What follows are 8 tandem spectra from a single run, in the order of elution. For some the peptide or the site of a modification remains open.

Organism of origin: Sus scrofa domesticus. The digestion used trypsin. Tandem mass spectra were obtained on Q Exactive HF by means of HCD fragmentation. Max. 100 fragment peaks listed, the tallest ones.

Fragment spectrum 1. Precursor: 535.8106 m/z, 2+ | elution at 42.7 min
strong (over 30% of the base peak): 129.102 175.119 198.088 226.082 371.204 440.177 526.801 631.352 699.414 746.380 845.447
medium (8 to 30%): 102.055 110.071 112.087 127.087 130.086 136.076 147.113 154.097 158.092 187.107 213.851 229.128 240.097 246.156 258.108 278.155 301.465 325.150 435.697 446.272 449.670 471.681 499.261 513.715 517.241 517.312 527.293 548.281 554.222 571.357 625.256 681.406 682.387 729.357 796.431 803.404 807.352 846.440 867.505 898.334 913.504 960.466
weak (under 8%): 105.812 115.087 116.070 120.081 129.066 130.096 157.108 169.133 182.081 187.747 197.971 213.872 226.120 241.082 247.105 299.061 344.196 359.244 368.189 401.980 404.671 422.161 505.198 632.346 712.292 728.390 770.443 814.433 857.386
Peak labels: 175.12 y1, 571.36 y5, 699.41 y6, 814.43 y7, 913.50 y8, 371.20 b3, 499.26 b4, 796.43 b7, 157.11 y1-H2O, 158.09 y1-NH3, 344.20 y3-NH3, 681.41 y6-H2O, 682.39 y6-NH3, 526.80 parent-NH3(2+), 112.09 imm(R-NH3)
ID: RVDQPLSVR isolated at M+1, 99%
Formula: C45H80N16O14
Monoisotopic mass: 1068.6040 Da
Share of listed intensity explained: 25%

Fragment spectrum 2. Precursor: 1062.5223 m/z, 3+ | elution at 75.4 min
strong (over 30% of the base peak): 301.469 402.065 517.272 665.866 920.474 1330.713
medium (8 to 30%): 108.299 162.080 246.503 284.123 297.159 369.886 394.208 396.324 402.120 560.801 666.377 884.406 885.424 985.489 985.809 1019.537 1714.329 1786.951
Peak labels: 517.27 y5, 920.47 y9, 1019.54 y10, 560.80 y11(2+), 1330.71 y13, 665.87 y13(2+), 284.12 internal PDA, 394.21 internal PPAQ
ID: AASPPAQSSGTASPDALESQ[+0.9840]PLTVTSSKPSSAR isolated at M+1, 30% / AASPPAQ[+0.9840]SSGTASPDALESQPLTVTSSKPSSAR isolated at M+1, 20% / AASPPAQSSGTASPDALESQPLTVTSSKPSSAR isolated at M+2, 10% / something unlisted, 40%

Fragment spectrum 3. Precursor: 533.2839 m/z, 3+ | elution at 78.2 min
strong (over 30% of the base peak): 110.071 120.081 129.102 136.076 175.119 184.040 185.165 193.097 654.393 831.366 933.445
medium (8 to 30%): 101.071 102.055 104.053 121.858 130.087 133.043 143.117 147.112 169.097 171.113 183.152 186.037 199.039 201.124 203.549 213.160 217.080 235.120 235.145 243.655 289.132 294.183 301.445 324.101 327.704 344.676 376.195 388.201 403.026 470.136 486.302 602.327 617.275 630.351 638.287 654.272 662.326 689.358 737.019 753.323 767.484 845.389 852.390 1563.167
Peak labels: 175.12 y1, 486.30 y4, 243.66 y4(2+), 654.39 y6, 327.70 y6(2+), 767.48 y7, 289.13 b2, 388.20 b3, 617.28 b5, 831.37 b7, 235.15 y4-NH3(2+), 133.04 a1
ID: C[+57.0215]KVNN[+0.9840]VDLPAPITR, 35% / C[+57.0215]KVN[+0.9840]NVDLPAPITR, 25% / something unlisted, 40%

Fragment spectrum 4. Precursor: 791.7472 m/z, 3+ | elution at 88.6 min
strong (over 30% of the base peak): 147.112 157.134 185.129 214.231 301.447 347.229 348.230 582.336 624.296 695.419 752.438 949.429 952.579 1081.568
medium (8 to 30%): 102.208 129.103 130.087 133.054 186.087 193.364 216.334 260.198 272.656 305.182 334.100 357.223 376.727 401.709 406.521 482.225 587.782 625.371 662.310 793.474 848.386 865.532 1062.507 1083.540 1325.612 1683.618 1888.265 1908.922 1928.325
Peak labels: 147.11 y1, 305.18 y3, 624.30 y6, 848.39 y8, 949.43 y9, 1062.51 y10, 357.22 b3, 582.34 b6, 695.42 b7, 752.44 b8, 376.73 b8(2+), 865.53 b9, 129.10 y1-H2O, 130.09 y1-NH3
ID: RSLPAGLGLSETQITSHGFDGTK isolated at M+1, 99%
Formula: C102H166N30O35
Monoisotopic mass: 2371.2132 Da
Share of listed intensity explained: 37%

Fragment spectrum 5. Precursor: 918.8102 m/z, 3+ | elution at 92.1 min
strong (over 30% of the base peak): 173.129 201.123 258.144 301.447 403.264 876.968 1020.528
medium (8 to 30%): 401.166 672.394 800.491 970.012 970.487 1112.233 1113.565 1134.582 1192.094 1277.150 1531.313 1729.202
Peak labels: 173.13 y3(2+), 672.39 y6, 800.49 y7, 876.97 y15(2+), 970.01 y17(2+), 1020.53 y18(2+), 1134.58 y20(2+), 1192.09 y21(2+), 1277.15 y23(2+), 201.12 b2, 258.14 b3, 401.17 internal GIDD
ID: TVGIDDITGEPLVQREDDKPETVVK isolated at M+1, 90%
Formula: C118H197N31O44
Monoisotopic mass: 2752.4131 Da
Share of listed intensity explained: 71%

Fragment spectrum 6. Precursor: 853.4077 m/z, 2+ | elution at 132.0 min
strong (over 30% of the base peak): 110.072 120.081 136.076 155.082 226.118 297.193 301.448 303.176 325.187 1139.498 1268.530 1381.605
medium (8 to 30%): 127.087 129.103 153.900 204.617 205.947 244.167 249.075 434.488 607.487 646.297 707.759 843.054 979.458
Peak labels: 303.18 y3, 979.46 y8, 1139.50 y9, 1268.53 y10, 1381.61 y11, 155.08 b2, 226.12 b3, 325.19 b4, 127.09 a2, 297.19 a4, 120.08 imm(F)
ID: GPAVIEC[+57.0215]WFVEDAGR, 99%
Formula: C76H112N20O23S
Monoisotopic mass: 1704.7930 Da
Share of listed intensity explained: 60%
Specificity: one end was not made by the enzyme

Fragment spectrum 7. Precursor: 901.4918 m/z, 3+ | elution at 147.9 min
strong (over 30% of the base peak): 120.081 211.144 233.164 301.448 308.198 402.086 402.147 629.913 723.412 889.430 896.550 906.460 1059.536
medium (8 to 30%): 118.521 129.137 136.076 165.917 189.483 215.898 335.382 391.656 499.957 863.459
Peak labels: 889.43 y8, 1059.54 y10, 863.46 y26(3+), 211.14 b2, 308.20 b3
ID: LPPLPITPGMEGAGVVIAVGEGVEDRK isolated at M+1, 60% / something unlisted, 40%

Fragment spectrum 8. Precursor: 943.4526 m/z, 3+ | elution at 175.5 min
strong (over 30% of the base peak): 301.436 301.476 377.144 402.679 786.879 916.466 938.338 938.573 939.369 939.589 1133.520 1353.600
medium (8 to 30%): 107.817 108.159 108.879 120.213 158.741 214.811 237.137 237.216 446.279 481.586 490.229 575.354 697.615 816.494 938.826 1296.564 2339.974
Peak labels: 575.35 y5, 916.47 y8, 1133.52 y10, 1296.56 y11, 1353.60 y12, 377.14 b3, 490.23 b4
ID: DFNLLEQTETLGIGYGC[+57.0215]PEDSLISR isolated at M+1, 90%
Formula: C122H191N31O44S
Monoisotopic mass: 2826.3382 Da
Share of listed intensity explained: 33%